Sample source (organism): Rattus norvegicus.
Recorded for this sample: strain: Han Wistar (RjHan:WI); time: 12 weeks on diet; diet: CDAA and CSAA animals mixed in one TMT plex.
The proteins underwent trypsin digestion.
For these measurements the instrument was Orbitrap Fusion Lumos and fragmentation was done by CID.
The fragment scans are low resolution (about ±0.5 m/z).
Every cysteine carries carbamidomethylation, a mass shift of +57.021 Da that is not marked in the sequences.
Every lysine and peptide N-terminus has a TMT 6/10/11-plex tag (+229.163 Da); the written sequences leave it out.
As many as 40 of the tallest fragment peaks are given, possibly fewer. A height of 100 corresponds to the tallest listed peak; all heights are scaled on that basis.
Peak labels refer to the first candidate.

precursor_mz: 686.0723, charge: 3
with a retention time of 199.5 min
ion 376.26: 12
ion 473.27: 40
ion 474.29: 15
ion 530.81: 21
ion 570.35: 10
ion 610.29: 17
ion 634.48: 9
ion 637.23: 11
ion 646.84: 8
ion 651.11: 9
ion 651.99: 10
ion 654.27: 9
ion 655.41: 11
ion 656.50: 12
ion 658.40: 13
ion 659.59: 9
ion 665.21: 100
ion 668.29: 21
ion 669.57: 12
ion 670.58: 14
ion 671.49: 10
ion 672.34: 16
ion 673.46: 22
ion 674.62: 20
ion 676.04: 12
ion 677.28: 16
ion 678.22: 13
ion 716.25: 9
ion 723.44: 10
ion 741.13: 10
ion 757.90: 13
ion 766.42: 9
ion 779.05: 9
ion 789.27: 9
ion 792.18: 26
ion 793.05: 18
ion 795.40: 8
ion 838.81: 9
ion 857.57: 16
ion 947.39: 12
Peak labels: 376.26 (y1) | 473.27 (y2) | 530.81 (b8^2) | 610.29 (y3) | 723.44 (y4) | 857.57 (y14^2) | 947.39 (b7)
Proposed peptide: LPFTAMGISSVIHPK
Assignment confidence: 90%
Chemical formula: C90[13C]8H160N20[15N]2O23S
Bonds covered: 7 of 14
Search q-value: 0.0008
Residues the ladder does not order: P2-G7, S9-V11